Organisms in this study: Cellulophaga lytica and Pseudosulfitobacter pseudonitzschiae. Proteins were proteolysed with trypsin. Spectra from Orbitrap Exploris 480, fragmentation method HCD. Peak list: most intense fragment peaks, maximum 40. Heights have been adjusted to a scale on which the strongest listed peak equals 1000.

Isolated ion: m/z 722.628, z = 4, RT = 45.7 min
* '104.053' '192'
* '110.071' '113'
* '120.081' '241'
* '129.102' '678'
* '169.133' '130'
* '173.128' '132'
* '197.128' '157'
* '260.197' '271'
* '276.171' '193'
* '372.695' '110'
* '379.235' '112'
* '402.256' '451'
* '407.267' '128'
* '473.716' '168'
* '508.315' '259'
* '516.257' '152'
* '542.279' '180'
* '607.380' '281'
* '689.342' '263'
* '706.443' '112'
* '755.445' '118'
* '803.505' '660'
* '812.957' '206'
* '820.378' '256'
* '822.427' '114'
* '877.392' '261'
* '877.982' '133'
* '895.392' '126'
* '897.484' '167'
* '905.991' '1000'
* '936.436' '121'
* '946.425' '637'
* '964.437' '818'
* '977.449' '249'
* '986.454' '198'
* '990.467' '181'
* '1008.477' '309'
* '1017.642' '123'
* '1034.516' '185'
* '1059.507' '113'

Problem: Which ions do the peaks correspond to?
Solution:
  260.20 y2
  407.27 y3
  508.32 y4
  607.38 y5
  706.44 y6
  803.51 y7
  402.26 y7++
  1017.64 y9
  755.45 y14++
  812.96 y15++
  905.99 y17++
  542.28 b5
  689.34 b6
  820.38 b7
  877.39 b8
  964.44 b9
  986.45 b19++
  897.48 y17-NH3++
  946.43 b9-H2O
  473.72 b9-H2O++
  1059.51 b10-H2O
  977.45 b19-H2O++
  936.44 a9
  169.13 int. PV-CO
  197.13 int. PV
  276.17 int. FK
  104.05 imm M
  110.07 imm H
  120.08 imm F

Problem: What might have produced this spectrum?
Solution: GLSHFFMGSIGEDVANHATIPVVTFKI
Probability correct: 99%
Runners-up: none

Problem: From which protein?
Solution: UspA domain-containing protein (Celly_2212, F0RFQ8, Cellulophaga lytica), residues 246 to 272.

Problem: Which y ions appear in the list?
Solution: y2, y3, y4, y5, y6, y7, y9, y14, y15 and y17.

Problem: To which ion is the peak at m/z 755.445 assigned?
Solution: That's y14++ at m/z 755.445, in other words the last 14 residues (VANHATIPVVTFKI), charge 2+.